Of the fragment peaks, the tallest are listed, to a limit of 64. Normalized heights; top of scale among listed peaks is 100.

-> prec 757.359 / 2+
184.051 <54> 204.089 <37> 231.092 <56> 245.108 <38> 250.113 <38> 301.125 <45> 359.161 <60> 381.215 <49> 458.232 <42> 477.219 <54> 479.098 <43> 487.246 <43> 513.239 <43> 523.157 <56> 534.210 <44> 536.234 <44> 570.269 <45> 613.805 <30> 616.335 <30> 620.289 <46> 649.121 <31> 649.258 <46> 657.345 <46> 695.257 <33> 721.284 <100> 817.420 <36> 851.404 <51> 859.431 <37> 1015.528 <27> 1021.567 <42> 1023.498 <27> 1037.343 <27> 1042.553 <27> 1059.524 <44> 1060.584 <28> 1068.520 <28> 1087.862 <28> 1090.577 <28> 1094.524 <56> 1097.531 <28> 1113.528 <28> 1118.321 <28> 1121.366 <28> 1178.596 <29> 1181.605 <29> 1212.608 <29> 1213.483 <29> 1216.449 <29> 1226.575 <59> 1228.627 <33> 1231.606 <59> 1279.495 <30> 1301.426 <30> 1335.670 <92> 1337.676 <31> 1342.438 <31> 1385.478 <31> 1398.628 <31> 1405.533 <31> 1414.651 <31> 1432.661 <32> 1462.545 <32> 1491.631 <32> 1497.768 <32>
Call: VSDGETKFYLEEP
Confidence in the match: 90%
Modifications: none; Molecular formula: C68H100N14O25; Matched intensity: 9%; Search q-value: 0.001; Source protein: 5'-3' exoribonuclease 1 (XRN1, Q8IZH2); Residues: 730-742; Taxon: Homo sapiens
Interpreted peaks:
ion	m/z
b4	359.161
y4	487.246
y2	245.108
y12	1414.651
b12	1398.628
y10	1212.608

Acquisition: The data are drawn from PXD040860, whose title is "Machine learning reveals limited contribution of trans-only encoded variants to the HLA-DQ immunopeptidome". Organism(s): Homo sapiens. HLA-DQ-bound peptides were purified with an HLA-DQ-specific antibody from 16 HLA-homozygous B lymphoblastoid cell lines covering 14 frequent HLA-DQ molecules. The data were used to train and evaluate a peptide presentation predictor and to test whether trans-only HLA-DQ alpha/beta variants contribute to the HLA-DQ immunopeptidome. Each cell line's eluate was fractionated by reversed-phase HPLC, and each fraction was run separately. The spectra come from peptides that were not subjected to protease digestion. Tandem mass spectra were obtained on TripleTOF 5600.